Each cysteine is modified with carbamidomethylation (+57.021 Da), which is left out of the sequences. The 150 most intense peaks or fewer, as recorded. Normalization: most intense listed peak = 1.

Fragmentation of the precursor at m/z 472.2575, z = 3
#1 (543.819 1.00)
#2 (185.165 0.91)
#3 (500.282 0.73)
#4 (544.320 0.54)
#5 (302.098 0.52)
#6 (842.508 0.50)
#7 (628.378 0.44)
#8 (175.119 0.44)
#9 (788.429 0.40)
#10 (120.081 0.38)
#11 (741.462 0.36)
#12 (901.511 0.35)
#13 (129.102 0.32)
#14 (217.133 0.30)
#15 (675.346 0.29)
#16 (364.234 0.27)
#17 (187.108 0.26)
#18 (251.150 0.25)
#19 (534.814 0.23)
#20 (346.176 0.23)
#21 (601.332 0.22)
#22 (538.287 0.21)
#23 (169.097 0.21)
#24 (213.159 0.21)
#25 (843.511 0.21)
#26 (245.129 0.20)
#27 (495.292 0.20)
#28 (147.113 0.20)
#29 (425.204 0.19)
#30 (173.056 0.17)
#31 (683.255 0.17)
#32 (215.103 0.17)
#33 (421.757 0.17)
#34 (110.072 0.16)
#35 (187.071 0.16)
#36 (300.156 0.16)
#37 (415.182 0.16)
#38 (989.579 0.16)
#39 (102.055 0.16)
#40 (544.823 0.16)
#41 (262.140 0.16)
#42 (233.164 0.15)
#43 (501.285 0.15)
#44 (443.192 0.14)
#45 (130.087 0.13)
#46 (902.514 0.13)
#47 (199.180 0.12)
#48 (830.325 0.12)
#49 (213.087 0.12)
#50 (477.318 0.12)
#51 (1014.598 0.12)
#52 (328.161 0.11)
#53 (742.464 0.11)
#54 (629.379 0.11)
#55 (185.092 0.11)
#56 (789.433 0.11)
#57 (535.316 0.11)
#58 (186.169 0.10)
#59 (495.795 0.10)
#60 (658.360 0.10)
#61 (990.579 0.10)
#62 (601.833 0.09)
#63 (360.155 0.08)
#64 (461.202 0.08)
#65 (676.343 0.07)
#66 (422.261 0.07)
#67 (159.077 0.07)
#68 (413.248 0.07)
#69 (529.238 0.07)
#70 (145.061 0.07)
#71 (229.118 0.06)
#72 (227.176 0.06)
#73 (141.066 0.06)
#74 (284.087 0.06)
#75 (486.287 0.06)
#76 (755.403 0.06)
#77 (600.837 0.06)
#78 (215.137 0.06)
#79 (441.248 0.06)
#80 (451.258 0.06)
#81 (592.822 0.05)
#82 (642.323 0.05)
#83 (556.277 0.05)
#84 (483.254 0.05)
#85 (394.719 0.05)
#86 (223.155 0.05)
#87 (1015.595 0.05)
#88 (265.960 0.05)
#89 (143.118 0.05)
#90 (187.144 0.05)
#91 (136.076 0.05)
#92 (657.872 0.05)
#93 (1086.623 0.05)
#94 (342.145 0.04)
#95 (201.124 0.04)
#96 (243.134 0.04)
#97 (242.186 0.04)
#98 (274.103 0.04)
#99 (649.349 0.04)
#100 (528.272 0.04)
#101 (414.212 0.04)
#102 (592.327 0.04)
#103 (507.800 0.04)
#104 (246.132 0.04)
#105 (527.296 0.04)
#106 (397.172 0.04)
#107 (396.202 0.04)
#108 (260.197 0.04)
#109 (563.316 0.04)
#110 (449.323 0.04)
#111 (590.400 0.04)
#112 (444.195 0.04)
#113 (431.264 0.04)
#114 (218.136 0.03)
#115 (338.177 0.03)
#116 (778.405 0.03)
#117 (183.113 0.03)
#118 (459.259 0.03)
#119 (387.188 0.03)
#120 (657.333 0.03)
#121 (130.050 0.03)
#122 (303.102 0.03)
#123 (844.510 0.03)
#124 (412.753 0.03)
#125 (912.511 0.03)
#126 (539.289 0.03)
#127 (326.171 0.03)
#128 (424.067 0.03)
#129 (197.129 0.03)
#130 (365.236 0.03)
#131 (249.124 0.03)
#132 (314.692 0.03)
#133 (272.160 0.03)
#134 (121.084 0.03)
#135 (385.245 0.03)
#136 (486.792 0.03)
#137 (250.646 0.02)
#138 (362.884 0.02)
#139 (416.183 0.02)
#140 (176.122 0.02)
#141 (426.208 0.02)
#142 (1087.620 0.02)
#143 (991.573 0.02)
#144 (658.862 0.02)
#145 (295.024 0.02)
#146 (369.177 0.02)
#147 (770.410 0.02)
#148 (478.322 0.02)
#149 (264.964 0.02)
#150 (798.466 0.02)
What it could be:
* VDGEIILHLYDK, 0.99
Modified residues: none
Elemental formula: C65H103N15O20
Monoisotopic mass: 1413.7504 Da
Mass error: +0.2 ppm
Explained intensity: 30%
Cleavages seen: 9 of 11
Taxon: Homo sapiens
Measured neutral mass: 1413.751 Da
Peak identities:
  102.06 immonium E
  110.07 immonium H
  129.10 y1-H2O
  130.09 y1-NH3
  136.08 immonium Y
  147.11 y1
  187.11 a2
  215.10 b2
  262.14 y2
  284.09 int. DGE-H2O
  300.16 int. GEI
  302.10 int. DGE
  303.10 int. DGE iso1
  338.18 y5++
  364.23 int. ILH
  365.24 int. ILH iso1
  394.72 y6++
  414.21 int. HLY
  415.18 int. DGEI
  416.18 int. DGEI iso1
  425.20 y3
  426.21 y3 iso1
  451.26 y7++
  477.32 int. IILH
  478.32 int. IILH iso1
  507.80 y8++
  527.30 int. LHLY
  529.24 int. HLYD
  538.29 y4
  539.29 y4 iso1
  563.32 y9-H2O++
  592.33 y10-NH3++
  600.84 y10++
  649.35 y11-H2O++
  657.33 y5-H2O
  675.35 y5
  676.34 y5 iso1
  788.43 y6
  789.43 y6 iso1
  901.51 y7
  902.51 y7 iso1
  1014.60 y8
  1015.60 y8 iso1

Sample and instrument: In terms of species, the sample is from Homo sapiens. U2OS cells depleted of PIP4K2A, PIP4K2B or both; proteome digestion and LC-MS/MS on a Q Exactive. The sample: strain: U2OS; material: cells. Peptides were generated by digestion with trypsin. The mass spectrometer used for acquisition was Q Exactive.